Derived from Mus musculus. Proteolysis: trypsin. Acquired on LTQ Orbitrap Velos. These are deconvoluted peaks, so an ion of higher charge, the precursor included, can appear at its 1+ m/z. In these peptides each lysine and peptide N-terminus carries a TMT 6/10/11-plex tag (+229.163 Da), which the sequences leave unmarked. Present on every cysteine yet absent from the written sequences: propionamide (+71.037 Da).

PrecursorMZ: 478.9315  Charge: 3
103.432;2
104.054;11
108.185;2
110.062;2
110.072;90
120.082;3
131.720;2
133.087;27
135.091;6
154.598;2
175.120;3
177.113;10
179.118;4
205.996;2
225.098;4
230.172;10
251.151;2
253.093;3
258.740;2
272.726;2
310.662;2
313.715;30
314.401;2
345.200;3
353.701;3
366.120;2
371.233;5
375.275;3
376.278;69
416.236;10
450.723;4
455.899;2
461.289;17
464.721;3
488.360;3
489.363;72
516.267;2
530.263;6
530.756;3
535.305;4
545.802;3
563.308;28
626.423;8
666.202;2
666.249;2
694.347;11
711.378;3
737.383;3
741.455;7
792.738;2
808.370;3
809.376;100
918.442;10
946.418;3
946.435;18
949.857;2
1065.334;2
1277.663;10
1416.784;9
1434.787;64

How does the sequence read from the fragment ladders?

Precursor m/z 478.9315, charge 3+, neutral mass 1433.773 Da.

Stepping through the y ions from the C-terminus, beginning from water plus a proton (19.018):
y1 376.278: +357.260 = K(+229.16)
y2 489.363: +113.085 = L/I
y3 626.423: +137.060 = H
y4 741.455: +115.032 = D
How far from the last y ion to MH+? 693.32 = an open gap

b series (read from the N-terminus; start 1.007, a proton):
b1 345.200: +344.193 = D with the terminal +229.16
b2 416.236: +71.036 = A
b3 563.308: +147.072 = F
b4 694.347: +131.039 = M
b5 809.376: +115.029 = D
b6 946.435: +137.059 = H
Remaining mass between the last b ion and MH+ - H2O: 470.33 = perhaps K(+229.16) + L/I (order unknown)

Peptide: DAFMDHLK | calculated mass: 1433.774 Da. The masses do not tell L from I, so that choice is not read from the ladders.

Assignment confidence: firm, 99%
Interpreted peaks: imm. M = 104.054, imm. H = 110.072, imm. F = 120.082, int(DH-CO) = 225.098, cleaved tag = 230.172, int(HL) = 251.151, int(DH) = 253.093, y3++ = 313.715, b1 = 345.200, y4++ = 371.233, y1 = 376.278, b2 = 416.236, b6-H2O++ = 464.721, y2 = 489.363, b7++ = 530.263, y7++ = 545.802, b3 = 563.308, y3 = 626.423, b4 = 694.347, y4 = 741.455, b5 = 809.376, a6 = 918.442, b6 = 946.435, prec = 1434.787